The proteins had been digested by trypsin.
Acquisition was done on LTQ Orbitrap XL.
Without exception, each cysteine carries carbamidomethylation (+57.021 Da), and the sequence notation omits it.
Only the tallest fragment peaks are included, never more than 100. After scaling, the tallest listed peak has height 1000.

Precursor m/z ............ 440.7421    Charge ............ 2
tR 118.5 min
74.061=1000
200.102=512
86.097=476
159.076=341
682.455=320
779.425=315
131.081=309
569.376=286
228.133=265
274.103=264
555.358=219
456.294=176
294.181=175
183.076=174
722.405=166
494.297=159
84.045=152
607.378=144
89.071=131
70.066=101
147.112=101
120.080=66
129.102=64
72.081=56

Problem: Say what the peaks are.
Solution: 74.061 -> a(1); 86.097 -> Imm-L/I; 120.080 -> Imm-F; 129.102 -> y(1)-H2O; 131.081 -> a(2); 147.112 -> y(1); 159.076 -> b(2); 274.103 -> b(3); 294.181 -> y(2); 494.297 -> y(4); 607.378 -> y(5); 722.405 -> y(6); 779.425 -> y(7)

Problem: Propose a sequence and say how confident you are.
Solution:
#1 TGDISLFK | 0.99

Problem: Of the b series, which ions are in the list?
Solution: b2 and b3.